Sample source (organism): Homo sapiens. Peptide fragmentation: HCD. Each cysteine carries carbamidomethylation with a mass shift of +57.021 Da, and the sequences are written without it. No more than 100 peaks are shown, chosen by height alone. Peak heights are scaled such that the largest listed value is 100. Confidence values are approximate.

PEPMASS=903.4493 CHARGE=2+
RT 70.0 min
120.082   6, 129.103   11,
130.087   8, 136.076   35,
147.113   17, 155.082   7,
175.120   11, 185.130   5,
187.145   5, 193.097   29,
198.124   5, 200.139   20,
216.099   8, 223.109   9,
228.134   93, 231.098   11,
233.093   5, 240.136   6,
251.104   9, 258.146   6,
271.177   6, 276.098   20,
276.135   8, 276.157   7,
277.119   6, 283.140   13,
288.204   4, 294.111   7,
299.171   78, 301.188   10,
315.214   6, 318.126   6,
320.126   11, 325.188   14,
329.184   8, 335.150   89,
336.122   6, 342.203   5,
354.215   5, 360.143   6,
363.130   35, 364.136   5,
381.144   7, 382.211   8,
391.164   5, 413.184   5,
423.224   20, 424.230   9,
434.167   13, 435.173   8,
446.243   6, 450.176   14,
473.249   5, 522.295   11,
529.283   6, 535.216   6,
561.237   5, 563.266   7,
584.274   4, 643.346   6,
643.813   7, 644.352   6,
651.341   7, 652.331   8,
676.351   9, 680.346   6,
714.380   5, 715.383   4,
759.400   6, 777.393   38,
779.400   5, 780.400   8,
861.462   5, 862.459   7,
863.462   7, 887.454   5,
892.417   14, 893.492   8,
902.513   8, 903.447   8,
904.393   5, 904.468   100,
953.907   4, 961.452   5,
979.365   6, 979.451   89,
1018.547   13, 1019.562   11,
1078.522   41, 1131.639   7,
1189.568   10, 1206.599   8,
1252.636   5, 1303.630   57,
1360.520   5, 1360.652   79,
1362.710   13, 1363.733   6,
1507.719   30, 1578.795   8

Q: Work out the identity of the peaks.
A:
120.08 → imm. F
155.08 → internal-GP
175.12 → y1
185.13 → internal-LA
200.14 → a2
228.13 → b2
271.18 → a3
276.14 → internal-AFG
283.14 → internal-GPQ
299.17 → b3
318.13 → y2-NH3
325.19 → internal-PQV
335.15 → y2
342.20 → internal-LLD
382.21 → internal-GPQV
446.24 → b4
450.18 → y3
563.27 → y4
643.81 → y11-NH3^2
676.35 → y5
777.39 → y6
892.42 → y7
903.45 → precursor^2
961.45 → y8-H2O
979.45 → y8
1078.52 → y9
1303.63 → y11
1360.65 → y12
1507.72 → y13

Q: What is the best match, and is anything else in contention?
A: {"[Carbamyl]-ALAFGPQVSDTLLDCR": "99%"}

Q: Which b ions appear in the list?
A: b2, b3 and b4.

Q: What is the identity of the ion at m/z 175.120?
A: Assignment for m/z 175.120: y1, i.e. the last residue (R), charge 1+.